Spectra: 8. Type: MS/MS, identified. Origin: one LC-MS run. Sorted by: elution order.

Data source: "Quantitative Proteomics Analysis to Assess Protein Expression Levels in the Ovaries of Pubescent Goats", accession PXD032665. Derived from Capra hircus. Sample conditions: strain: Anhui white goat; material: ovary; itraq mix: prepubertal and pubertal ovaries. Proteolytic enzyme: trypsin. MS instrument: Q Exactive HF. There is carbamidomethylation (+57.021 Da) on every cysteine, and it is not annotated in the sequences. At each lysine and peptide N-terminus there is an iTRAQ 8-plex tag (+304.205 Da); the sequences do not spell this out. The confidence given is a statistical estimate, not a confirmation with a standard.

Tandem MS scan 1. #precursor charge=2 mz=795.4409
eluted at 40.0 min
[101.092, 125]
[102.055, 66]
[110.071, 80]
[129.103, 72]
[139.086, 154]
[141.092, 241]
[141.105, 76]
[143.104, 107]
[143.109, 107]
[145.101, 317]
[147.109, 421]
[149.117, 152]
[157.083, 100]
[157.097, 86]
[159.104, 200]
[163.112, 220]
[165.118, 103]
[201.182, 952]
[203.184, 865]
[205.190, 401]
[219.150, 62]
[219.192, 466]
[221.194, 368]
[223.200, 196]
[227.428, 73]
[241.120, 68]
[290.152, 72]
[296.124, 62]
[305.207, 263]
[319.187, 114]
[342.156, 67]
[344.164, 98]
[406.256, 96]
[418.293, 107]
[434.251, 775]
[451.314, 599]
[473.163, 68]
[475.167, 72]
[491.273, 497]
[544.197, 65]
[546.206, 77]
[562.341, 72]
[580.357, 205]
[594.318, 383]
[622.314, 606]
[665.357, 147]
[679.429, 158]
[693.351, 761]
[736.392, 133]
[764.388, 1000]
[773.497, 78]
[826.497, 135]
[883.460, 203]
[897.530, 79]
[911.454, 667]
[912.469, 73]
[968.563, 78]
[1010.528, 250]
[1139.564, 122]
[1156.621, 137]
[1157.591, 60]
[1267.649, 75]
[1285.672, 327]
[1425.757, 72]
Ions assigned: 451.31 -> y1, 580.36 -> y2, 679.43 -> y3, 826.50 -> y4, 897.53 -> y5, 968.56 -> y6, 1156.62 -> y8, 434.25 -> b1, 491.27 -> b2, 622.31 -> b3, 693.35 -> b4, 764.39 -> b5, 911.45 -> b6, 1010.53 -> b7, 1139.56 -> b8, 562.34 -> y2-18, 406.26 -> a1, 594.32 -> a3, 665.36 -> a4, 736.39 -> a5, 883.46 -> a6, 102.06 -> Imm-E
Call: EGMAAFVEK
Reliability: 0.99
Close rivals: none
Modified residues: only the fixed ones
Molecular formula: C57[13C]14H116N16[15N]2O20S
Theoretical neutral mass: 1588.8744 Da
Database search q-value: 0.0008
Residues the ladder does not order: none

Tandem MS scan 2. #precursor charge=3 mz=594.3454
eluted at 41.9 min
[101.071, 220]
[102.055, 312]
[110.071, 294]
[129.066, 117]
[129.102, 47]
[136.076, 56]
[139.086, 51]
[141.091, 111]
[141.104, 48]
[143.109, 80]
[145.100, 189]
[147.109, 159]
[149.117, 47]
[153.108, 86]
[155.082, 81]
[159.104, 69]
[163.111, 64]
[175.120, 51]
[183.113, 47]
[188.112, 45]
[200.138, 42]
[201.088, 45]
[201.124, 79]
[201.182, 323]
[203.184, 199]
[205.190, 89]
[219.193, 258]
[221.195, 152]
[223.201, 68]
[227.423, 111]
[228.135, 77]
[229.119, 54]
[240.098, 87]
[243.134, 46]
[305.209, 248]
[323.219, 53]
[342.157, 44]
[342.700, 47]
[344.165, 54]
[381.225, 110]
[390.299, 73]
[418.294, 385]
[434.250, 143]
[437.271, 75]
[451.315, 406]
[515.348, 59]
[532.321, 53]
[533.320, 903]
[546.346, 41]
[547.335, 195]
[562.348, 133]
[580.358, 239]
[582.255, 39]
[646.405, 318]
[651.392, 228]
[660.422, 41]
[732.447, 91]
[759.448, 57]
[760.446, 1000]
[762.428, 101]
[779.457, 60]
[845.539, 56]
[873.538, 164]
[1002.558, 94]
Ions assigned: 451.32 -> y1, 580.36 -> y2, 651.39 -> y3, 779.46 -> y4, 418.29 -> b1, 533.32 -> b2, 646.41 -> b3, 760.45 -> b4, 873.54 -> b5, 1002.56 -> b6, 562.35 -> y2-18, 762.43 -> y4-17, 381.23 -> y4-18^2+, 390.30 -> a1, 732.45 -> a4, 845.54 -> a5, 200.14 -> internal LN-28, 201.09 -> internal AE, 228.14 -> internal LN, 243.13 -> internal LE, 101.07 -> Imm-Q, 102.06 -> Imm-E, 305.21 -> intact tag
Call: IDLNLEQAEK
Reliability: 0.99
Close rivals: none
Modified residues: only the fixed ones
Molecular formula: C64[13C]14H133N19[15N]2O25
Theoretical neutral mass: 1780.0192 Da
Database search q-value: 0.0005
Protein match: Family with sequence similarity 98 member B (FAM98B, A0A452EVP5)
Protein's organism: Capra hircus
Residues the ladder does not order: none

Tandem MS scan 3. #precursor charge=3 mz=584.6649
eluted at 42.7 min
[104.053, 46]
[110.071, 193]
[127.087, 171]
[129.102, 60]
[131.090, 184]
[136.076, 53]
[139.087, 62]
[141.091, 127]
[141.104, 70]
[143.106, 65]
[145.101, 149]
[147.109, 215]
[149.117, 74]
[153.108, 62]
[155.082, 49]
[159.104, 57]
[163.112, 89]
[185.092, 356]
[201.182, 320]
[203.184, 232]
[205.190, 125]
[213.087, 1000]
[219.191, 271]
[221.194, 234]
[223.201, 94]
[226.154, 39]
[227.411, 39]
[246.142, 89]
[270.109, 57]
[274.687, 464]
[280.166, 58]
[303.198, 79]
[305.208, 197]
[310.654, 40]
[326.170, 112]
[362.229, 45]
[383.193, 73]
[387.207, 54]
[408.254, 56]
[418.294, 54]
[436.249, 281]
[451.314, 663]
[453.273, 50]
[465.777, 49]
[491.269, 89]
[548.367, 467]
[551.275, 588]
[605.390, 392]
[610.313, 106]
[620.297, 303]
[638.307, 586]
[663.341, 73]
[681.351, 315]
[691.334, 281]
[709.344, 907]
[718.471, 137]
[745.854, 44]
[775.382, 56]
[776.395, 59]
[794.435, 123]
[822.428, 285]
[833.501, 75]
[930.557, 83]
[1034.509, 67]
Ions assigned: 451.31 -> y1, 548.37 -> y2, 274.69 -> y2^2+, 605.39 -> y3, 303.20 -> y3^2+, 718.47 -> y4, 833.50 -> y5, 930.56 -> y6, 465.78 -> y6^2+, 436.25 -> b1, 551.28 -> b2, 638.31 -> b3, 709.34 -> b4, 822.43 -> b5, 1034.51 -> b7, 620.30 -> b3-18, 691.33 -> b4-18, 408.25 -> a1, 610.31 -> a3, 681.35 -> a4, 794.44 -> a5, 127.09 -> internal GP-28, 155.08 -> internal GP, 185.09 -> internal PD-28, 213.09 -> internal PD, 326.17 -> internal IPD, 104.05 -> Imm-M, 305.21 -> intact tag
Call: MDSAIPDLGPK
Reliability: 0.99
Close rivals: none
Modified residues: only the fixed ones
Molecular formula: C63[13C]14H130N18[15N]2O23S
Theoretical neutral mass: 1750.9749 Da
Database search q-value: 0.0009
Protein match: TBC1 domain family member 24 (TBC1D24, A0A452F6B2)
Protein's organism: Capra hircus
Residues the ladder does not order: none

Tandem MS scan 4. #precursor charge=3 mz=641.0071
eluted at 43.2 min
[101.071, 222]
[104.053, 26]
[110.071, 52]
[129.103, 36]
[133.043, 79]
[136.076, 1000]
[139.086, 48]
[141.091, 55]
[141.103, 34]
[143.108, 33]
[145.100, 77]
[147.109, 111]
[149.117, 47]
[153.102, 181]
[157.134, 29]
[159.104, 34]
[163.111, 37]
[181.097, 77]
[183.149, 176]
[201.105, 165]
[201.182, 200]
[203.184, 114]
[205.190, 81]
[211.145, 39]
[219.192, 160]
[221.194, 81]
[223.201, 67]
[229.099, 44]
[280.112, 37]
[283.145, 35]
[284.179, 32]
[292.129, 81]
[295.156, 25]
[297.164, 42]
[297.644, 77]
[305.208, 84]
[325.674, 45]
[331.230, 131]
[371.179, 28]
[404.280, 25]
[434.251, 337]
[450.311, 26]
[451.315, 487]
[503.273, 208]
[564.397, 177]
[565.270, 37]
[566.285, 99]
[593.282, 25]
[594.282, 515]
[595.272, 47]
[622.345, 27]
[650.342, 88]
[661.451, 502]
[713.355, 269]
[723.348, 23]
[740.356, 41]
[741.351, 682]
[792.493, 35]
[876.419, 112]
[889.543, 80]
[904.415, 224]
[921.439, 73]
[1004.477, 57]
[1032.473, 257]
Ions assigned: 451.32 -> y1, 564.40 -> y2, 661.45 -> y3, 331.23 -> y3^2+, 792.49 -> y4, 889.54 -> y5, 434.25 -> b1, 594.28 -> b2, 741.35 -> b3, 904.42 -> b4, 1032.47 -> b5, 723.35 -> b3-18, 566.29 -> a2, 713.36 -> a3, 876.42 -> a4, 1004.48 -> a5, 183.15 -> internal PL-28, 201.11 -> internal PM-28, 211.15 -> internal PL, 229.10 -> internal PM, 292.13 -> internal YQ, 101.07 -> Imm-Q, 104.05 -> Imm-M, 133.04 -> Imm-C(cam), 136.08 -> Imm-Y
Call: ECFYQPMPLK
Reliability: 0.99
Close rivals: none
Modified residues: only the fixed ones
Molecular formula: C74[13C]14H137N19[15N]2O22S2
Theoretical neutral mass: 1920.0099 Da
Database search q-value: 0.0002
Residues the ladder does not order: none

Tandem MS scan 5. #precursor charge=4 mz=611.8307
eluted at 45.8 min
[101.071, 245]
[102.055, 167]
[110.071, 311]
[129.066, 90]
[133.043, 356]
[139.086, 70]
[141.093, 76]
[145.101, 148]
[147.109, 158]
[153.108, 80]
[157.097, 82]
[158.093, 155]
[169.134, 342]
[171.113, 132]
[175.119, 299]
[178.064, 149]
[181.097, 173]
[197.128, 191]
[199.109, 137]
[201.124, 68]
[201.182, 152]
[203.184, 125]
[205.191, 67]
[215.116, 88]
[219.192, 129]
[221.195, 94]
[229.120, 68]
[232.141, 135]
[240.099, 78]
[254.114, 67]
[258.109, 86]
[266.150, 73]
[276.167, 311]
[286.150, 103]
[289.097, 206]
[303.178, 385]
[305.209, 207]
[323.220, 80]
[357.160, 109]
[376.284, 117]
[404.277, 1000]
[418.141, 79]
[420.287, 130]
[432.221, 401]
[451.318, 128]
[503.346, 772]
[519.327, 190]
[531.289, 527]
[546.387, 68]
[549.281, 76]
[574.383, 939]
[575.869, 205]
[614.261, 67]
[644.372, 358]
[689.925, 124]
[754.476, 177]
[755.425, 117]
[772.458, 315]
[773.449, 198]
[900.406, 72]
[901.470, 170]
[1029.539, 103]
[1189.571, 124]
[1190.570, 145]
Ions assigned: 175.12 -> y1, 232.14 -> y2, 303.18 -> y3, 432.22 -> y4, 531.29 -> y5, 266.15 -> y5^2+, 644.37 -> y6, 901.47 -> y8, 1029.54 -> y9, 1189.57 -> y10, 404.28 -> b1, 503.35 -> b2, 574.38 -> b3, 158.09 -> y1-17, 215.12 -> y2-17, 286.15 -> y3-17, 754.48 -> b5-18, 376.28 -> a1, 546.39 -> a3, 129.07 -> internal AG, 169.13 -> internal PV-28, 171.11 -> internal VA, 181.10 -> internal PT-18, 197.13 -> internal PV, 199.11 -> internal PT, 201.12 -> internal IS, 229.12 -> internal VE, 240.10 -> internal QE-18, 258.11 -> internal QE, 289.10 -> internal CQ, 357.16 -> internal PVC, 418.14 -> internal CQE, 614.26 -> internal PVCQE, 101.07 -> Imm-Q, 102.06 -> Imm-E, 133.04 -> Imm-C(cam), 1190.57 -> y10 isotope
Call: VVAPTISSPVCQEQLVEAGR
Reliability: 0.99
Close rivals: none
Modified residues: only the fixed ones
Molecular formula: C98[13C]7H178N29[15N]O34S
Theoretical neutral mass: 2443.3048 Da
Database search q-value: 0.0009
Residues the ladder does not order: P4-V10, E13-Q14

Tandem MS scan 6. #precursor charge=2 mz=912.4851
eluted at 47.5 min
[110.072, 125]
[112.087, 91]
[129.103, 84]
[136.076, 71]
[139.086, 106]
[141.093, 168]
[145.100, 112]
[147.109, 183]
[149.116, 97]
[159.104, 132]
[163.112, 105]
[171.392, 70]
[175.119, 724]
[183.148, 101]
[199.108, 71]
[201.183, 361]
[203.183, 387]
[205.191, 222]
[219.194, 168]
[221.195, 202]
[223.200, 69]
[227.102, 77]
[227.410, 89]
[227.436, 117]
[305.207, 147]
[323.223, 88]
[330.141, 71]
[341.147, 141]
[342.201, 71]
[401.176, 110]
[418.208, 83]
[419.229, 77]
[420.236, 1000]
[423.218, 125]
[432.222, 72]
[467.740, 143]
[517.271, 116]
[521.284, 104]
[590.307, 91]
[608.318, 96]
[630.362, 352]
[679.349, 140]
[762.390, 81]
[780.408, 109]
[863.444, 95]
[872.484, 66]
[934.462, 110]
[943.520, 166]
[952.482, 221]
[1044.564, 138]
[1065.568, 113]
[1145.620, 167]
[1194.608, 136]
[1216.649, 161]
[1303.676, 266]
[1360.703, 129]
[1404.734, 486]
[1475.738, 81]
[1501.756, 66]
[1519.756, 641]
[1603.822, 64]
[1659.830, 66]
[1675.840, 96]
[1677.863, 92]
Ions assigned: 175.12 -> y1, 418.21 -> y4, 517.27 -> y5, 630.36 -> y6, 872.48 -> y8, 943.52 -> y9, 1044.56 -> y10, 1145.62 -> y11, 1216.65 -> y12, 1303.68 -> y13, 1404.73 -> y14, 420.24 -> b1, 521.28 -> b2, 608.32 -> b3, 679.35 -> b4, 780.41 -> b5, 952.48 -> b7, 1065.57 -> b8, 1194.61 -> b9, 330.14 -> y3-17, 401.18 -> y4-17, 590.31 -> b3-18, 762.39 -> b5-18, 863.44 -> b6-18, 934.46 -> b7-18, 342.20 -> internal ELV, 112.09 -> Imm-R-17
Call: DTSATTALELVAGDR
Reliability: 0.99
Close rivals: none
Modified residues: only the fixed ones
Molecular formula: C69[13C]7H130N21[15N]O29
Theoretical neutral mass: 1822.9579 Da
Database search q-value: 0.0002
Residues the ladder does not order: A12-D14

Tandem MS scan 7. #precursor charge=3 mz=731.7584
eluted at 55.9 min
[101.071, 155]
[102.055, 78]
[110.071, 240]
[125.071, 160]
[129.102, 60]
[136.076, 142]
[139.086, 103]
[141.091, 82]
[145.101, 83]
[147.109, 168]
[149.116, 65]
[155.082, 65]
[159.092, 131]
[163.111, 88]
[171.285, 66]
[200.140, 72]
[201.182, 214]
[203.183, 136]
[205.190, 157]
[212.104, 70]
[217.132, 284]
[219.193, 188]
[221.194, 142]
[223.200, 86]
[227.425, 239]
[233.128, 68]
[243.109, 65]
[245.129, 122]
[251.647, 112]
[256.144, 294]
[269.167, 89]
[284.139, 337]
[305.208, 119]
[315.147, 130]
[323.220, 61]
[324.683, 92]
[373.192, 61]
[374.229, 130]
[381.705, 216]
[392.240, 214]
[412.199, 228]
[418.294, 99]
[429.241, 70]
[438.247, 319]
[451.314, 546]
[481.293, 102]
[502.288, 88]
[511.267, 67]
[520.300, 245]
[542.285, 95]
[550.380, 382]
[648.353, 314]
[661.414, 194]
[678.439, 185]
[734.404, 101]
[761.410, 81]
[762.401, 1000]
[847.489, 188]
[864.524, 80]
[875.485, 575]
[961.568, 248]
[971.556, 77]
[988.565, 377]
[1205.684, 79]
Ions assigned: 451.31 -> y1, 550.38 -> y2, 678.44 -> y3, 864.52 -> y4, 961.57 -> y5, 481.29 -> y5^2+, 1205.68 -> y7, 392.24 -> b1, 520.30 -> b2, 648.35 -> b3, 762.40 -> b4, 875.49 -> b5, 988.57 -> b6, 661.41 -> y3-17, 847.49 -> y4-17, 502.29 -> b2-18, 971.56 -> b6-17, 734.40 -> a4, 217.13 -> internal PF-28, 243.11 -> internal QN, 245.13 -> internal PF, 256.14 -> internal PW-28, 284.14 -> internal PW, 101.07 -> Imm-Q, 159.09 -> Imm-W, 305.21 -> intact tag
Call: SQQNLLPFPWQVK
Reliability: 0.99
Close rivals: none
Modified residues: only the fixed ones
Molecular formula: C89[13C]14H161N25[15N]2O25
Theoretical neutral mass: 2192.2567 Da
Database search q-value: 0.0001
Protein match: Protein Z, vitamin K dependent plasma glycoprotein (PROZ, A0A452DLA8)
Protein's organism: Capra hircus
Residues the ladder does not order: P7-F8

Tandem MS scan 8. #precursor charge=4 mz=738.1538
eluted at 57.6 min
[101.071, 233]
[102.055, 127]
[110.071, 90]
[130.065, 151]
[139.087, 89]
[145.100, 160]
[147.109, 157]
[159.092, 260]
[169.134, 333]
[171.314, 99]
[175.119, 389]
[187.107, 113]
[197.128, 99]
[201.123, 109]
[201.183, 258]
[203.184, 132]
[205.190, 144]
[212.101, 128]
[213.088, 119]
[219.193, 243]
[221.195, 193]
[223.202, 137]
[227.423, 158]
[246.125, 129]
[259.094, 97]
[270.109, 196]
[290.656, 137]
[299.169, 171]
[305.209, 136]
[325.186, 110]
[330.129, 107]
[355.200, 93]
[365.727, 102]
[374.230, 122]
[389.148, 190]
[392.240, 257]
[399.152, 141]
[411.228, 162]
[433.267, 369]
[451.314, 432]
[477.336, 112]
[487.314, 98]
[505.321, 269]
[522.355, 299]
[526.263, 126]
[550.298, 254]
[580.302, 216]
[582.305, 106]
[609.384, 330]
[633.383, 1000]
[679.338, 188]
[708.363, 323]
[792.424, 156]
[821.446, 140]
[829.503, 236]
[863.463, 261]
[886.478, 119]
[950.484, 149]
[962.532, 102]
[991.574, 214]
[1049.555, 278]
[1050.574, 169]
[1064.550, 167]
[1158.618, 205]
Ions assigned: 451.31 -> y1, 522.36 -> y2, 609.38 -> y3, 991.57 -> y7, 392.24 -> b1, 505.32 -> b2, 633.38 -> b3, 829.50 -> b5, 1158.62 -> b8, 487.31 -> b2-18, 477.34 -> a2, 325.19 -> internal QPV, 330.13 -> internal VDD, 101.07 -> Imm-Q, 159.09 -> Imm-W, 305.21 -> intact tag
Call: SLQPVVDDVSLSWDLPDGLSAK
Reliability: 0.90
Close rivals: none
Modified residues: only the fixed ones
Molecular formula: C118[13C]14H213N31[15N]2O42
Theoretical neutral mass: 2948.5956 Da
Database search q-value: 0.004
Residues the ladder does not order: P4-V5, V6-D8, V9-L15, P16-L19
Likely interfering peptide: QM[Oxidation]QLENVSVALEFLDR [z=3] - 175.12 -> y1, 550.30 -> y4, 580.30 -> b2, 679.34 -> y5, 708.36 -> b3, 792.42 -> y6, 821.45 -> b4, 863.46 -> y7, 950.48 -> b5, 1049.56 -> y9